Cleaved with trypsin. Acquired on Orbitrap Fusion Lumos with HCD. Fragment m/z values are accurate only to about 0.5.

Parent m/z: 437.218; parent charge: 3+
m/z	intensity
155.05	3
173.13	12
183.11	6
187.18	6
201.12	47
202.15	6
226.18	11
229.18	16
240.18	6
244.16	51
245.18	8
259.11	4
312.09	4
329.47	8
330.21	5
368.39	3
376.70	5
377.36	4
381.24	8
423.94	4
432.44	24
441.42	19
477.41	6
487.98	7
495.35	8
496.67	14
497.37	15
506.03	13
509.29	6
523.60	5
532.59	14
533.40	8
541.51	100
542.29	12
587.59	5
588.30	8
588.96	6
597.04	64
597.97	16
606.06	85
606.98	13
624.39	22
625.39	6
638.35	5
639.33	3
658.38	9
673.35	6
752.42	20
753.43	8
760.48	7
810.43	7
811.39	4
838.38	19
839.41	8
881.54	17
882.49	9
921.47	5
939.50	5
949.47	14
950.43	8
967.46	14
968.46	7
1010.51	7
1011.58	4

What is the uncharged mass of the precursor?
The value is 1308.632 Da, the product of (m/z − 1.00728) and 3.

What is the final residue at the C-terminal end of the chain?
The residue is lysine (K).

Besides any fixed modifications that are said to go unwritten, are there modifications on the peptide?
No, none.

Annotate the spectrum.
| m/z | ion |
|---|---|
| 201.12 | a2 |
| 226.18 | y2-H2O |
| 229.18 | b2 |
| 244.16 | y2 |
| 376.70 | y6++ |
| 381.24 | y3 |
| 432.44 | y7-H2O++ |
| 441.42 | y7++ |
| 495.35 | y4 |
| 506.03 | y8++ |
| 541.51 | y9++ |
| 597.04 | y10-H2O++ |
| 606.06 | y10++ |
| 624.39 | y5 |
| 625.39 | y5 M+1 |
| 752.42 | y6 |
| 753.43 | y6 M+1 |
| 881.54 | y7 |
| 882.49 | y7 M+1 |
| 1010.51 | y8 |
| 1011.58 | y8 M+1 |

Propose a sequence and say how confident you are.
1. VEAEEKENHPK	almost certain, 99%

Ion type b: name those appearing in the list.
b2.

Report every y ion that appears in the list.
y2, y3, y4, y5, y6, y7, y8, y9 and y10.

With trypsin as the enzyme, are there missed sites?
It contains 1, located after K6.